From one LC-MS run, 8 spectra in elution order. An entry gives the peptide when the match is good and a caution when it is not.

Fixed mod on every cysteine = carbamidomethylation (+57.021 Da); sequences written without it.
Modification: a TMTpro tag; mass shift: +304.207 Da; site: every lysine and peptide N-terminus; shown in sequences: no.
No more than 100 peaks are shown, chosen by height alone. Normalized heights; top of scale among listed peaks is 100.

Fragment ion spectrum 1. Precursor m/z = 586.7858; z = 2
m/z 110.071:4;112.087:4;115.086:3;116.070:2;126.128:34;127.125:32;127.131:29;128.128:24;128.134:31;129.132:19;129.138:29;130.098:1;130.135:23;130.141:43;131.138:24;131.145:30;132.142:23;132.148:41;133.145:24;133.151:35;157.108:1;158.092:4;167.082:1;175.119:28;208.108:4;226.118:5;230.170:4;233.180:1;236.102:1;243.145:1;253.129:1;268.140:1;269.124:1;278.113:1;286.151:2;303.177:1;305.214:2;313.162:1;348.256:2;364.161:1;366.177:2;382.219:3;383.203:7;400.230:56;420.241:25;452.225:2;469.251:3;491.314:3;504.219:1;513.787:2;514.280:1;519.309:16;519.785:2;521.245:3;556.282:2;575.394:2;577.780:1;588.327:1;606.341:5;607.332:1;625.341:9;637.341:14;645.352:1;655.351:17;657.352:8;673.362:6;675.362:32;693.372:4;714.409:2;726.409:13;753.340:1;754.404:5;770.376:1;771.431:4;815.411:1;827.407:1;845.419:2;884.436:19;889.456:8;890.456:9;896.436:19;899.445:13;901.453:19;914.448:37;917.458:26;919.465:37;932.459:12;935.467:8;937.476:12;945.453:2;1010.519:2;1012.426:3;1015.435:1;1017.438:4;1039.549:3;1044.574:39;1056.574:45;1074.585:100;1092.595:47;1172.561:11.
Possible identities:
- DVSS[Phospho]PQR, very strong
Modifications: phosphorylation on S4
Monoisotopic mass: 1171.5559 Da
Mass error: +1.0 ppm
Bonds covered: 6 of 6
What each peak is:
imm R-NH3 112.087
reporter 126.128
reporter 127.125
reporter 127.131
reporter 128.128
reporter 128.134
reporter 129.132
reporter 129.138
reporter 130.135
reporter 130.141
reporter 131.138
reporter 131.145
reporter 132.142
reporter 132.148
reporter 133.145
reporter 133.151
y1-H2O 157.108
y1-NH3 158.092
y1 175.119
y2-NH3 286.151
y2 303.177
cleaved tag 305.214
y3-H2O 382.219
y3-NH3 383.203
y3 400.230
b1 420.241
y4-H3PO4 469.251
a2 491.314
b2 519.309
y5-H3PO4 556.282
precursor-H2O 2+ 577.780
b3 606.341
y6-H3PO4 655.351
b4-H3PO4 675.362
precursor 1172.561

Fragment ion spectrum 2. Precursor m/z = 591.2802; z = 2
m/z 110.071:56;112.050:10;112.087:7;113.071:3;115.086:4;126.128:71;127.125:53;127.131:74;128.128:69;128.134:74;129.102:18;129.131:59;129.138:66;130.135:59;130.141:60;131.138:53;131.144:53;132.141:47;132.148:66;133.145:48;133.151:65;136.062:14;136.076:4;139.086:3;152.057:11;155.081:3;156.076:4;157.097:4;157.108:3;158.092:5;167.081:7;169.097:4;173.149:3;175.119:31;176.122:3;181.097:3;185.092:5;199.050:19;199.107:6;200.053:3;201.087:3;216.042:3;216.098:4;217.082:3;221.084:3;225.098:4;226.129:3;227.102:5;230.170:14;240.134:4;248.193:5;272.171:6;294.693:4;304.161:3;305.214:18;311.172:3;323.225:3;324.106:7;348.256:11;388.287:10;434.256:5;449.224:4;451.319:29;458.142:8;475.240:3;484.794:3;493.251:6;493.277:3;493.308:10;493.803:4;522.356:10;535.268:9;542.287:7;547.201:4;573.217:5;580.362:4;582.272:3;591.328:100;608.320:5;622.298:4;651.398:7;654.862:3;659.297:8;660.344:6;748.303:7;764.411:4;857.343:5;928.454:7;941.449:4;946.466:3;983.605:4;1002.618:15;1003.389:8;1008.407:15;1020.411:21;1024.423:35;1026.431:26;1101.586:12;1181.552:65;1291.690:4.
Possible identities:
- ESSVGY[Phospho]R, strong
Modifications: phosphorylation on Y6
Monoisotopic mass: 1180.5450 Da
Mass error: +0.7 ppm
Bonds covered: 4 of 6
What each peak is:
imm R-NH3 112.087
reporter 126.128
reporter 127.125
reporter 127.131
reporter 128.128
reporter 128.134
reporter 129.131
reporter 129.138
reporter 130.135
reporter 130.141
reporter 131.138
reporter 131.144
reporter 132.141
reporter 132.148
reporter 133.145
reporter 133.151
imm Y 136.076
y1-H2O 157.108
y1-NH3 158.092
y1 175.119
y1 M+1 176.122
imm Y(ph) 216.042
cleaved tag 305.214
b1 434.256
y3-NH3 458.142
precursor-H3PO4 2+ 542.287
precursor-H2O 2+ 582.272
b3 608.320
y6 748.303
b5 764.411
precursor 1181.552

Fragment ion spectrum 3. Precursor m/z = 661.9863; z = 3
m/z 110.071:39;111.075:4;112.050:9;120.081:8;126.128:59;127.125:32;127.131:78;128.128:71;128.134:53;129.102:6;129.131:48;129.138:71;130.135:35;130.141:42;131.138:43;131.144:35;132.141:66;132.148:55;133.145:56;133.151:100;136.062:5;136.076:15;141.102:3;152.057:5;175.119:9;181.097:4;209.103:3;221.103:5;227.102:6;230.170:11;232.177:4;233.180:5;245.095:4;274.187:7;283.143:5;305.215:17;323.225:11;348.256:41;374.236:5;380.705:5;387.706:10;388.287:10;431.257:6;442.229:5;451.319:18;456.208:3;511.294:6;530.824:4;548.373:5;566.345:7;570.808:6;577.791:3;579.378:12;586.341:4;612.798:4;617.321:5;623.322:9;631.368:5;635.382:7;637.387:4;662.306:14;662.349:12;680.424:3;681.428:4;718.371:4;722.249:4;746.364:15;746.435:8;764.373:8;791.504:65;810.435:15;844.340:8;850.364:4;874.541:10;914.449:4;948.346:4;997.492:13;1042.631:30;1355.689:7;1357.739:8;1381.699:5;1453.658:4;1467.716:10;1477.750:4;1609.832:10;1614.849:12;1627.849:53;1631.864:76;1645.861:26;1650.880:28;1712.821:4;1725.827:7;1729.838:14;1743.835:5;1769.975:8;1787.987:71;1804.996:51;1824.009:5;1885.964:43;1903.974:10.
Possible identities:
- GS[Phospho]GEEPAT[Phospho]PSRK, very strong
Modifications: phosphorylation on S2 and phosphorylation on T8
Monoisotopic mass: 1982.9361 Da
Mass error: +0.5 ppm
Bonds covered: 3 of 11
What each peak is:
reporter 126.128
reporter 127.125
reporter 127.131
reporter 128.128
reporter 128.134
reporter 129.131
reporter 129.138
reporter 130.135
reporter 130.141
reporter 131.138
reporter 131.144
reporter 132.141
reporter 132.148
reporter 133.145
reporter 133.151
cleaved tag 305.215
b2-H3PO4 431.257
y1 451.319
y7 2+ 570.808
y8-H3PO4 2+ 586.341
b4-H3PO4 617.321
b5-H3PO4 746.364
y4 791.504
b5 844.340
y5-H3PO4 874.541
b7-H3PO4 914.449
y7-H3PO4 1042.631
y10-H3PO4 1357.739

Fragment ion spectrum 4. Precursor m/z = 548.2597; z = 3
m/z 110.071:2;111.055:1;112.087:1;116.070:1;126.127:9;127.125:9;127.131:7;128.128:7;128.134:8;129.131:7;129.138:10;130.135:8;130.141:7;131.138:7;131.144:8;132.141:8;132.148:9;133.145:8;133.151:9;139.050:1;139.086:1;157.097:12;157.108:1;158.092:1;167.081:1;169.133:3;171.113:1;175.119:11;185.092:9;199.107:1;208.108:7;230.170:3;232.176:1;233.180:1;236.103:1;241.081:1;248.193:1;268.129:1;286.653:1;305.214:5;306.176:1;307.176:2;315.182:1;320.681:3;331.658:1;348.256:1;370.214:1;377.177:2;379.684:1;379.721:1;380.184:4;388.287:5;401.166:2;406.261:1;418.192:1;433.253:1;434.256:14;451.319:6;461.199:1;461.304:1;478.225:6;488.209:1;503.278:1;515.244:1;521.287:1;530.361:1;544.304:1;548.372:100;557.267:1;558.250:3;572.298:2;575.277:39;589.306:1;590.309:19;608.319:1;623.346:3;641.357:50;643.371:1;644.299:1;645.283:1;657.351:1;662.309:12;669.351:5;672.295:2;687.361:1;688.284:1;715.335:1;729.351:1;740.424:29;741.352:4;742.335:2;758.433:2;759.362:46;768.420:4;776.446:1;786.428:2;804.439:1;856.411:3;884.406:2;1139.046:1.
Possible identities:
- ESS[Phospho]PVPSPTSDR, very strong
Modifications: phosphorylation on S3
Monoisotopic mass: 1641.7572 Da
Mass error: +0.1 ppm
Bonds covered: 9 of 11
What each peak is:
imm R-NH3 112.087
reporter 126.127
reporter 127.125
reporter 127.131
reporter 128.128
reporter 128.134
reporter 129.131
reporter 129.138
reporter 130.135
reporter 130.141
reporter 131.138
reporter 131.144
reporter 132.141
reporter 132.148
reporter 133.145
reporter 133.151
int(PS-CO) 157.097
y1-H2O 157.108
y1-NH3 158.092
int(PS-H2O) 167.081
int(PT-CO) 171.113
y1 175.119
int(PS) 185.092
int(PT) 199.107
cleaved tag 305.214
y6 2+ 331.658
y3 377.177
y7 2+ 380.184
int(PTSD) 401.166
a1 406.261
b1 434.256
y4-NH3 461.199
y4 478.225
b2-H2O 503.278
b2 521.287
y5-H2O 557.267
y5-NH3 558.250
y5 575.277
b3-H3PO4 590.309
y6-H2O 644.299
y6-NH3 645.283
y6 662.309
b4-H3PO4 687.361
b3 688.284
y7-H2O 741.352
y7-NH3 742.335
y7 759.362
b5-H3PO4 786.428
a5 856.411
b5 884.406

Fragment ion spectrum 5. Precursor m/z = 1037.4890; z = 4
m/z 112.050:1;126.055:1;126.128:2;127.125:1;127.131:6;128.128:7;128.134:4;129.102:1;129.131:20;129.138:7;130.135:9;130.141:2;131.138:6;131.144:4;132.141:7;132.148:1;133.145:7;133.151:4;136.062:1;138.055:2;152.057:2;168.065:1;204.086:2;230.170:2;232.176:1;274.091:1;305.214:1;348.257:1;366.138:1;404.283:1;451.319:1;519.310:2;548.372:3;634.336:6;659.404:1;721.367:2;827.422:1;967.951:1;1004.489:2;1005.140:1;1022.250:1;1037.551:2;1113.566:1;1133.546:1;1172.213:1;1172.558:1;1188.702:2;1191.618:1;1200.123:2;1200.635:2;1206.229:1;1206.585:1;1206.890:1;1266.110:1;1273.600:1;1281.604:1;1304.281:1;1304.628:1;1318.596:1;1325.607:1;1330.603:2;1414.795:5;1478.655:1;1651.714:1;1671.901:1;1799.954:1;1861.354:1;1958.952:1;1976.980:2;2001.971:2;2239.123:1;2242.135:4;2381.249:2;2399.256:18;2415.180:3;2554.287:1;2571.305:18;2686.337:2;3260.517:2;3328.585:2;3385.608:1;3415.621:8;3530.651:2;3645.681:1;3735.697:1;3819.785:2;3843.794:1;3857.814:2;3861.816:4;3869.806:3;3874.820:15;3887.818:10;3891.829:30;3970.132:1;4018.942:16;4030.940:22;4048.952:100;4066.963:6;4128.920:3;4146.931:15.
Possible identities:
- VDDSPS[Phospho]TSGGSSDGDQRESVQQEPEREQVQPK, very weak
- VDDSPSTS[Phospho]GGSSDGDQRESVQQEPEREQVQPK, very weak
- VDDSPSTSGGS[Phospho]SDGDQRESVQQEPEREQVQPK, very weak
- VDDSPSTSGGSS[Phospho]DGDQRESVQQEPEREQVQPK, very weak
The fragments leave the site open.
What each peak is under the best match:
reporter 126.128
reporter 127.125
reporter 127.131
reporter 128.128
reporter 128.134
reporter 129.131
reporter 129.138
reporter 130.135
reporter 130.141
reporter 131.138
reporter 131.144
reporter 132.141
reporter 132.148
reporter 133.145
reporter 133.151
cleaved tag 305.214
b1 404.283
y1 451.319
b2 519.310
y2 548.372
b3 634.336
y3-NH3 659.404
b4 721.367
y7 1188.702
y17-NH3 2+ 1191.618
y17 2+ 1200.123
y17 2+ M+1 1200.635
y9 1414.795
b13-H3PO4 1478.655
y11 1671.901
y12 1799.954
y17-H2O 2381.249
y17 2399.256
y19-NH3 2554.287
y19 2571.305
y20 2686.337
y28-H3PO4 3328.585
y29-H3PO4 3415.621
y30-H3PO4 3530.651
y31-H3PO4 3645.681
precursor 4146.931

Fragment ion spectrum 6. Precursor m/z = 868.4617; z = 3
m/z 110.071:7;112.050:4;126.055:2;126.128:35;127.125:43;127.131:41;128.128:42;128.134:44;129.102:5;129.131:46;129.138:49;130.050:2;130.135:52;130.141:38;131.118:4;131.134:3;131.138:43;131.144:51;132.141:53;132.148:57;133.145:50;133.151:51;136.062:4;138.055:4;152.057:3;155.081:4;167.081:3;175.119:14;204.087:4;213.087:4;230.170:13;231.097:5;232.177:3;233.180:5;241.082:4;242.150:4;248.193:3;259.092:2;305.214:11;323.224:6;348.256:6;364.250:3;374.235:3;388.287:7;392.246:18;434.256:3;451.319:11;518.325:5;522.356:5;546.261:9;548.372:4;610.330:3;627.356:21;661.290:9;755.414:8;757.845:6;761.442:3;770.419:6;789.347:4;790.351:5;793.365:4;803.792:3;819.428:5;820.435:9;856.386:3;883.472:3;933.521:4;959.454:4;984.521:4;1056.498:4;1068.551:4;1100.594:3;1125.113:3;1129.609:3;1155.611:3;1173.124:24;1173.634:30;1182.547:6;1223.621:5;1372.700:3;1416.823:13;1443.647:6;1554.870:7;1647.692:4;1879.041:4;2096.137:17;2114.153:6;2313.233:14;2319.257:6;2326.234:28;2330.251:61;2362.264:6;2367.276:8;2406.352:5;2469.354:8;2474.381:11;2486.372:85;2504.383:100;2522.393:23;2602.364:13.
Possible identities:
- SPTTELSS[Phospho]KTQQPGGQLR, weak
- SPTTELS[Phospho]SKTQQPGGQLR, very weak
The fragments leave the site open.
What each peak is under the best match:
reporter 126.128
reporter 127.125
reporter 127.131
reporter 128.128
reporter 128.134
reporter 129.131
reporter 129.138
reporter 130.135
reporter 130.141
reporter 131.134
reporter 131.138
reporter 131.144
reporter 132.141
reporter 132.148
reporter 133.145
reporter 133.151
y1 175.119
cleaved tag 305.214
a1 364.250
b1 392.246
y6-NH3 610.330
y6 627.356
y7 755.414
b9-H3PO4 2+ 761.442
b5 820.435
y8 883.472
b6 933.521
y9 984.521
y10 1416.823
b12-H3PO4 1879.041
y17-H3PO4 2114.153

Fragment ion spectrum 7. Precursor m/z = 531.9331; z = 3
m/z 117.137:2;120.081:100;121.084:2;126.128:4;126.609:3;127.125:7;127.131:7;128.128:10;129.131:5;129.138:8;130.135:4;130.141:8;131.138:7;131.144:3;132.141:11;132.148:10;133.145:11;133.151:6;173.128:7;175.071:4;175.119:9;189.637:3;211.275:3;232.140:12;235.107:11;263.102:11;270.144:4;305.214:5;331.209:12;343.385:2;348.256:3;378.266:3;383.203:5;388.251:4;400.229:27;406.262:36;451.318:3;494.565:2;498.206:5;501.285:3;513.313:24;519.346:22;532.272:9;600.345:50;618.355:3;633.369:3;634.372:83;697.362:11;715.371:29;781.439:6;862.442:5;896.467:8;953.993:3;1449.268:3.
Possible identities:
- TIDFDSLS[Phospho]VGR, very strong
Modifications: phosphorylation on S8
Monoisotopic mass: 1592.7772 Da
Mass error: +0.2 ppm
Bonds covered: 9 of 10
What each peak is:
imm F 120.081
imm F M+1 121.084
reporter 126.128
reporter 127.125
reporter 127.131
reporter 128.128
reporter 129.131
reporter 129.138
reporter 130.135
reporter 130.141
reporter 131.138
reporter 131.144
reporter 132.141
reporter 132.148
reporter 133.145
reporter 133.151
y1 175.119
y2 232.140
int(DF-CO) 235.107
int(DF) 263.102
cleaved tag 305.214
y3 331.209
a1 378.266
y4-H3PO4 400.229
b1 406.262
y4 498.206
y5-H3PO4 513.313
b2 519.346
y6-H3PO4 600.345
b3 634.372
y7-H3PO4 715.371
b4 781.439
y8-H3PO4 862.442
b5 896.467

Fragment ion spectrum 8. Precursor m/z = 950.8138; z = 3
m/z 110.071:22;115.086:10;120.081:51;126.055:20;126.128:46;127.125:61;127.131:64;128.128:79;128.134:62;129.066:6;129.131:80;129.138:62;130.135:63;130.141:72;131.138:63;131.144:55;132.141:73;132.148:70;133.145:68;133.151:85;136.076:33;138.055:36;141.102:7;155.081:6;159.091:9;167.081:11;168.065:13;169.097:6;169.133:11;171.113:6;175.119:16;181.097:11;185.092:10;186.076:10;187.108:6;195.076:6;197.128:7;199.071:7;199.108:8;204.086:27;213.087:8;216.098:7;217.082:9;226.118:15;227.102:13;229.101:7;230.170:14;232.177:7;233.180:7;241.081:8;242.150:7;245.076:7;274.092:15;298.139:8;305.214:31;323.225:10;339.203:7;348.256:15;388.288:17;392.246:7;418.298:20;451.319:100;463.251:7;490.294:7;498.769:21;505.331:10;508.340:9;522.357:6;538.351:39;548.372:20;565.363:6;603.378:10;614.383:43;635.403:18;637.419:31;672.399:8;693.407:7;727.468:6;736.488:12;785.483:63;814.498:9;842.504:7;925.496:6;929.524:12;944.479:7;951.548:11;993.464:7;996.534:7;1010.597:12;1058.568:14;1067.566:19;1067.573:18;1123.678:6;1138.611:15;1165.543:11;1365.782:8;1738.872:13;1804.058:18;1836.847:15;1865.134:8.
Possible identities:
- SLSTYS[Phospho]AAALQSDLEDSLYK, moderate
- SLS[Phospho]TYSAAALQSDLEDSLYK, very weak
- SLST[Phospho]YSAAALQSDLEDSLYK, very weak
The fragments leave the site open.
What each peak is under the best match:
reporter 126.128
reporter 127.125
reporter 127.131
reporter 128.128
reporter 128.134
reporter 129.131
reporter 129.138
reporter 130.135
reporter 130.141
reporter 131.138
reporter 131.144
reporter 132.141
reporter 132.148
reporter 133.145
reporter 133.151
imm Y 136.076
cleaved tag 305.214
b1 392.246
y1 451.319
b2 505.331
y2 614.383
b4 693.407
y3 727.468
y4 814.498
b6-H3PO4 925.496
y5 929.524
b7-H3PO4 996.534
y6 1058.568
b8-H3PO4 1067.566
b9-H3PO4 1138.611
b8 1165.543

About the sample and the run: The sample material stems from Rattus norvegicus. Sample details: material: hippocampus; time: aged (70 weeks old at start); extract: phosphopeptide enrichment; tmt mix: ethanol gavage and water gavage rats; fraction: 11. Proteolytic enzyme: trypsin. Measured on Q Exactive HF.